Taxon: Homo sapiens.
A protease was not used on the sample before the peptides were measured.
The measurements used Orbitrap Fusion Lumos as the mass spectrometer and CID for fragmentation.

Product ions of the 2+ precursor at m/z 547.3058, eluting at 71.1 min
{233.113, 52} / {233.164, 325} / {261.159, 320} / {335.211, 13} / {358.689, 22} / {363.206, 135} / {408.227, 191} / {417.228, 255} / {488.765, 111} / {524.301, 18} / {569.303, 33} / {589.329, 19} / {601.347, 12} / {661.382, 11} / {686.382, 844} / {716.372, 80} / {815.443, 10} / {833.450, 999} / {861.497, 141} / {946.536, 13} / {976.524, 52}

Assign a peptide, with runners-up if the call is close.
FLFPRSIDV
Match probability: 99%

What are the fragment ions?
  233.11 y2
  233.16 a2
  261.16 b2
  408.23 b3
  417.23 y7^2
  488.77 b8^2
  569.30 int PRSID
  589.33 y5
  661.38 b5
  686.38 y6
  815.44 y7-18
  833.45 y7
  861.50 b7
  946.54 y8
  976.52 b8

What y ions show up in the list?
y2, y5, y6, y7 and y8.

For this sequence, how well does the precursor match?
Calc. m/z 547.3057, error +0.2 ppm.

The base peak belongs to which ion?
That peak, m/z 833.450, is y7: the last 7 residues (FPRSIDV), charge 1+.

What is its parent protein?
Transmembrane protein 106B (TMEM106B, Q9NUM4), residues 115 to 123.